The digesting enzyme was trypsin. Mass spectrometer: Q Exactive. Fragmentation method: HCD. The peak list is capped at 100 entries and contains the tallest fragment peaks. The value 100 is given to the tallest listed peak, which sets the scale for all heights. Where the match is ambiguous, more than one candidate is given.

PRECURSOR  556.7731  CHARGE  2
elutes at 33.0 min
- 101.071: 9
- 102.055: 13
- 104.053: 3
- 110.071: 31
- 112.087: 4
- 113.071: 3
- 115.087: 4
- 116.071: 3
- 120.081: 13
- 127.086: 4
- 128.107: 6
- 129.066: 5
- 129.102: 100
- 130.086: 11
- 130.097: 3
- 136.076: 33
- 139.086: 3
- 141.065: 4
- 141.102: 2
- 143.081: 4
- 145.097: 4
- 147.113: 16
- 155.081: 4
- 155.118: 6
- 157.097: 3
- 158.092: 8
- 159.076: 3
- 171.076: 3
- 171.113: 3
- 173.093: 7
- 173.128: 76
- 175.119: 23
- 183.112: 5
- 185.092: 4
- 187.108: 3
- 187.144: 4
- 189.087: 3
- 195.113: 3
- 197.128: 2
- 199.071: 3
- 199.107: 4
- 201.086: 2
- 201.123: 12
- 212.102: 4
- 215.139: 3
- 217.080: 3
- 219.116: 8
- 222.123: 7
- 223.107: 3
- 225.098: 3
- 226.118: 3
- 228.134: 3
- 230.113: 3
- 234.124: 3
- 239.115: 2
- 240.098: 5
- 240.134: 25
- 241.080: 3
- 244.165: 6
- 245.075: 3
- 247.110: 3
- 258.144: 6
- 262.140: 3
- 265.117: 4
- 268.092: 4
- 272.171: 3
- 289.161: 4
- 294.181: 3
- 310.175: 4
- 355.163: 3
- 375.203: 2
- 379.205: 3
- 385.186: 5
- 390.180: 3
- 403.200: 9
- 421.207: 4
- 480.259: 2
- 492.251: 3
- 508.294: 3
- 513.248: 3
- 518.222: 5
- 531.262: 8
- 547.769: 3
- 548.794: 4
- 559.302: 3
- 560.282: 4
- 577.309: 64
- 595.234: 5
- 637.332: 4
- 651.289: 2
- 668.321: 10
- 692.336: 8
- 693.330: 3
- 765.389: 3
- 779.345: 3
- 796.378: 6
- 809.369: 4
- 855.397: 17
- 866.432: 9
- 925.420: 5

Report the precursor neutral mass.
By the relation M = (m/z − 1.00728) × 2, M is 1111.532 Da.

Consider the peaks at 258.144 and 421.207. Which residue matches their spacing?
Subtraction gives 163.063, which matches the residue mass of tyrosine (Y) (163.063).

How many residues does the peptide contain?
The peptide has 9 residues.

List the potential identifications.
EKYDPTGFR
ID confidence: confident, 99%

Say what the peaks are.
577.309,y(5)
136.076,immonium Y
240.134,b(2)-H2O
175.119,y(1)
855.397,y(7)
102.055,a(1)
120.081,immonium F
403.200,b(3)-H2O
692.336,y(6)
158.092,y(1)-NH3
258.144,b(2)
518.222,b(4)-H2O
112.087,immonium R-NH3
421.207,b(3)
289.161,y(5)++
560.282,y(5)-NH3
379.205,y(3)
492.251,y(8)++
547.769,parent-H2O++
559.302,y(5)-H2O
480.259,y(4)

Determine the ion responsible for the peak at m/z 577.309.
That peak, m/z 577.309, is y(5): the last 5 residues (PTGFR), charge 1+.

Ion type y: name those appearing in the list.
y1, y3, y4, y5, y6, y7 and y8.